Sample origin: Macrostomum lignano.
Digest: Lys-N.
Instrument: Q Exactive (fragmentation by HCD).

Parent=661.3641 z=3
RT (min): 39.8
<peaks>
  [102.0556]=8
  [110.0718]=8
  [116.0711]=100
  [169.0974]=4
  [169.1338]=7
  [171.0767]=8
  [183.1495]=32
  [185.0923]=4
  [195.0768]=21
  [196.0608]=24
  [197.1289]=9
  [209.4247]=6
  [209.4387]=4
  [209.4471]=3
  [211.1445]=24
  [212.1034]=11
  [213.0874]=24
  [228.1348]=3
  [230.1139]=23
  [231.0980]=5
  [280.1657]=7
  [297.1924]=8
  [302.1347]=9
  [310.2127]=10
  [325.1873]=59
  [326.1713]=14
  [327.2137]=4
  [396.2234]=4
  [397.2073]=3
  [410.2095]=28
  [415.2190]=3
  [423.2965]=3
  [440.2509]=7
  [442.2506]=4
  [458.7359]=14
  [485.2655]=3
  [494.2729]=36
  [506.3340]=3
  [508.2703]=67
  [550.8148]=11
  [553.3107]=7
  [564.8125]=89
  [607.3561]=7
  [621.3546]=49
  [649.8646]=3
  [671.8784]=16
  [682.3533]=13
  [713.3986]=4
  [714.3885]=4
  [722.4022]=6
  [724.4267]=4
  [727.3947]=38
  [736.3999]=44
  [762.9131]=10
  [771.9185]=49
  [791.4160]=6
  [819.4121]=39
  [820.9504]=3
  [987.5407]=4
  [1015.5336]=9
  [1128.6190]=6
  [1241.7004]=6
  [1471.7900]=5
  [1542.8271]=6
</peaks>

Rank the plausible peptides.
RVAPEEHPVLLTEAPLNP
Est. probability: 0.99
Also possible: nothing close

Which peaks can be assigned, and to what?
y1 +P: 116.0711
y2 +N: 230.1139
y4 +PL: 440.2509
b3 +RVA: 327.2137
b5 +PE: 553.3107
b6 +E: 682.3533
b7 +H: 819.4121
b7 2+: 410.2095
b8 2+ +P: 458.7359
b9 +V: 1015.5336
b9 2+: 508.2703
b10 +L: 1128.6190
b10 2+: 564.8125
b11 +L: 1241.7004
b11 2+: 621.3546
b12 2+ +T: 671.8784
b13 +E: 1471.7900
b13 2+: 736.3999
b14 +A: 1542.8271
b14 2+: 771.9185
y2-H2O: 212.1034
y2-NH3: 213.0874
y3-H2O: 325.1873
y3-NH3: 326.1713
b13-H2O 2+: 727.3947
b14-H2O 2+: 762.9131
a7: 791.4160
a9: 987.5407
internal AP: 169.0974
internal PV-CO: 169.1338
internal PL-CO: 183.1495
internal PV: 197.1289
internal PL: 211.1445
internal LN: 228.1348
internal TE: 231.0980
internal TEA: 302.1347
internal PVL: 310.2127
internal APLN: 396.2234
internal VAPE: 397.2073
internal LTEA: 415.2190
internal PVLL: 423.2965
imm E: 102.0556
imm H: 110.0718